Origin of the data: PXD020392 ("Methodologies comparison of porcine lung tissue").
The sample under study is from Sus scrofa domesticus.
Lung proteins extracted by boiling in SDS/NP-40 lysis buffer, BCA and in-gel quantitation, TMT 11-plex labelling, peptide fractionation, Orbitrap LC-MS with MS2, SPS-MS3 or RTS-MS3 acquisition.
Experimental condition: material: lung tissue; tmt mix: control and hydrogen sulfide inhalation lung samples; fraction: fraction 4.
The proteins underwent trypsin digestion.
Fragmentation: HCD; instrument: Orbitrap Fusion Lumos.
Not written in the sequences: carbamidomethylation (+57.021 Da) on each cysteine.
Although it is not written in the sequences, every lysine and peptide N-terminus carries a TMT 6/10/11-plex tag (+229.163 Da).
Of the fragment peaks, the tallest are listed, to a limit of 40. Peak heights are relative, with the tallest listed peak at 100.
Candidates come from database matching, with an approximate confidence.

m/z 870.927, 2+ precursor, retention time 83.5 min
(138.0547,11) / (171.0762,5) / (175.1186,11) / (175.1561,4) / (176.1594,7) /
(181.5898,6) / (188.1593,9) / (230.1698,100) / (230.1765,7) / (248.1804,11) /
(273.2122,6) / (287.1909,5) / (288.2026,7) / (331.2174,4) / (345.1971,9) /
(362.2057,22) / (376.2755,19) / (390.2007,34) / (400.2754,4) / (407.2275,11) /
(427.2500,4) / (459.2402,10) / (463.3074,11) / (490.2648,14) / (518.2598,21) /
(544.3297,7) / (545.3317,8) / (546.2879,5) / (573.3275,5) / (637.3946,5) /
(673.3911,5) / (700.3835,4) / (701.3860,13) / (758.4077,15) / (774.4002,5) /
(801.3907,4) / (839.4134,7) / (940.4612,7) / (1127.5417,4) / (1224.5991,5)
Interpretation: CQPWTSCESK [very strong]
Modified residues: only the fixed ones
Theoretical neutral mass: 1739.8377 Da
Bonds covered: 6 of 9
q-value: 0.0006
Neutral mass: 1739.839 Da
Identified fragments:
(138.0547,11) = ? / (171.0762,5) = ? / (175.1186,11) = ? / (175.1561,4) = ? / (176.1594,7) = ? /
(181.5898,6) = ? / (188.1593,9) = ? / (230.1698,100) = cleaved tag / (230.1765,7) = ? / (248.1804,11) = ? /
(273.2122,6) = ? / (287.1909,5) = ? / (288.2026,7) = ? / (331.2174,4) = ? / (345.1971,9) = ? /
(362.2057,22) = a1 / (376.2755,19) = y1 / (390.2007,34) = b1 / (400.2754,4) = ? / (407.2275,11) = ? /
(427.2500,4) = ? / (459.2402,10) = ? / (463.3074,11) = y2 / (490.2648,14) = a2 / (518.2598,21) = b2 /
(544.3297,7) = ? / (545.3317,8) = ? / (546.2879,5) = ? / (573.3275,5) = ? / (637.3946,5) = ? /
(673.3911,5) = ? / (700.3835,4) = ? / (701.3860,13) = ? / (758.4077,15) = ? / (774.4002,5) = ? /
(801.3907,4) = b4 / (839.4134,7) = y5 / (940.4612,7) = y6 / (1127.5417,4) = ? / (1224.5991,5) = ?